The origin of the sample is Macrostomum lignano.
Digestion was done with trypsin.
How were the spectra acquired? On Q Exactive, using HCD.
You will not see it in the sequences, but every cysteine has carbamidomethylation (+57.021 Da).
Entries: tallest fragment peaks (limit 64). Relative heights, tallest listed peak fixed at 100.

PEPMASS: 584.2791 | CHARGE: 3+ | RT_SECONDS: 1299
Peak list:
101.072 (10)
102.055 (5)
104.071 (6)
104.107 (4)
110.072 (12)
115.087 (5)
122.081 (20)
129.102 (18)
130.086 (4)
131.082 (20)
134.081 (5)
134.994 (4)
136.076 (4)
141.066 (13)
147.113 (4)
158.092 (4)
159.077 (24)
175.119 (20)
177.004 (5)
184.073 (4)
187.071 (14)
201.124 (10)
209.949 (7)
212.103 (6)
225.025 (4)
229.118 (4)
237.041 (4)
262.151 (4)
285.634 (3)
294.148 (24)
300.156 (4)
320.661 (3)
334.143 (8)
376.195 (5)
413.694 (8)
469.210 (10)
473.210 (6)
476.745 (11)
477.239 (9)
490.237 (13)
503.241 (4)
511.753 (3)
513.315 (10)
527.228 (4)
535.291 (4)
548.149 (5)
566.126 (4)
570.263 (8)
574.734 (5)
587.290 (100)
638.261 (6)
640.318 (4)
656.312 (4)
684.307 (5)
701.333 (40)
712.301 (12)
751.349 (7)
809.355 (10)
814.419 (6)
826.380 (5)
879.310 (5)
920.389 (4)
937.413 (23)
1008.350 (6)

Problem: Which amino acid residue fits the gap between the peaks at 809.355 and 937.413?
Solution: The difference is 128.058, which corresponds to glutamine (Q), residue mass 128.059.

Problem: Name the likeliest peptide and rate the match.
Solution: ADLSNHGNQLNPNNSR
Confidence: almost certain

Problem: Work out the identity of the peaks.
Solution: immonium Q 101.072, immonium H 110.072, y1-NH3 158.092, a2 159.077, y1 175.119, b2 187.071, int(LS) 201.124, int(NP) 212.103, int(DL) 229.118, y2 262.151, y5-NH3^2 285.634, y5^2 294.148, b3 300.156, y3 376.195, b9^2 469.210, y4-NH3 473.210, y4 490.237, y5-NH3 570.263, y5 587.290, y6-NH3 684.307, y6 701.333, b8 809.355, y7 814.419, b9-NH3 920.389, b9 937.413

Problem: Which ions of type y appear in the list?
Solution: y1, y2, y3, y4, y5, y6 and y7.